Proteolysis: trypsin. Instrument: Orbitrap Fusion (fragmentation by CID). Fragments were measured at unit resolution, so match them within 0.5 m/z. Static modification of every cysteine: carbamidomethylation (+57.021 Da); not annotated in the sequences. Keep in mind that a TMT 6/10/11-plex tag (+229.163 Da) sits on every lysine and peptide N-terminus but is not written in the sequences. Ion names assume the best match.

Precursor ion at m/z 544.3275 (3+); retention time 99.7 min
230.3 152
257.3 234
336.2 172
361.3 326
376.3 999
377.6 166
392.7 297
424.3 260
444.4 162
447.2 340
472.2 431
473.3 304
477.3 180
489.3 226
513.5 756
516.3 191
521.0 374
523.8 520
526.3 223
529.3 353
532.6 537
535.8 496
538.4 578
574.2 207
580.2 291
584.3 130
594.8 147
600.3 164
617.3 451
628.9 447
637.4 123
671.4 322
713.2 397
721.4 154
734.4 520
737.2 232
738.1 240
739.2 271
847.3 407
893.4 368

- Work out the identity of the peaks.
  376.3 = y1 | 257.3 = y2(2+) | 584.3 = y3 | 671.4 = y4 | 336.2 = y4(2+) | 734.4 = b6 | 424.3 = b7(2+) | 513.5 = y2 or y8(2+) | 538.4 = parent-H2O(3+)

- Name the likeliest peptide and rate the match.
  GFTAAGILSAHK (prob. 0.99)

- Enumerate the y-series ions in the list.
  y1, y2, y3 and y4.

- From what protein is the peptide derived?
  Pyrroline-5-carboxylate reductase 2 (PYCR2, Q96C36), residues 18 to 29.

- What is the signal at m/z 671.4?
  m/z 671.4: y4, the last 4 residues (SAHK), charge 1+.